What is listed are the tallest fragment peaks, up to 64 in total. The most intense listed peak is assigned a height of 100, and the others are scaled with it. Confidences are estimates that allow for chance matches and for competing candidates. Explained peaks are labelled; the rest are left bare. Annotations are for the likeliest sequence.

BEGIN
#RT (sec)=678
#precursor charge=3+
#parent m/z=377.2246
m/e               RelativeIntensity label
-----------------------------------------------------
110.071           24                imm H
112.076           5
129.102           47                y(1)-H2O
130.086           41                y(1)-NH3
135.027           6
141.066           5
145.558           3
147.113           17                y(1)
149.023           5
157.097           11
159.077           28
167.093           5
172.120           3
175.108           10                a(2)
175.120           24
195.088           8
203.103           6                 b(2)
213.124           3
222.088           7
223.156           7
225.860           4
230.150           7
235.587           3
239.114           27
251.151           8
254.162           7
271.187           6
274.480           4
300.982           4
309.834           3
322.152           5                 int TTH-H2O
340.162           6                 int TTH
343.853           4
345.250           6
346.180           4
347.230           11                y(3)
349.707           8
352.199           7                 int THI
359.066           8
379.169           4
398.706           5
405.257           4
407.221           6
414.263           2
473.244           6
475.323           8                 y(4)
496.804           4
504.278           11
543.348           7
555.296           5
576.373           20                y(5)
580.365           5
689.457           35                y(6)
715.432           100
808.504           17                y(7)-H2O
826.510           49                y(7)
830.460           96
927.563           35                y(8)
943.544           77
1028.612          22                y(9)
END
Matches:
* TTTHITKTVK [0.99]
Chemical formula: C49H88N14O16
Theoretical neutral mass: 1128.6503 Da
Mass error: +1.5 ppm
Cleavages seen: 8 of 9
Neutral mass: 1128.652 Da
Residues whose order the peaks leave open: T8-V9

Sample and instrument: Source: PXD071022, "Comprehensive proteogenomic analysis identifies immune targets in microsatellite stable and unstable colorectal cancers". The material is from Homo sapiens. Sample details: material: primary tumor tissue (colon); clinical group: colorectal adenocarcinoma; extract: HLA class I peptides (W6/32 immunoprecipitation). The peptides went into the measurement without being digested by a protease. The experiment used Orbitrap Ascend as its mass spectrometer.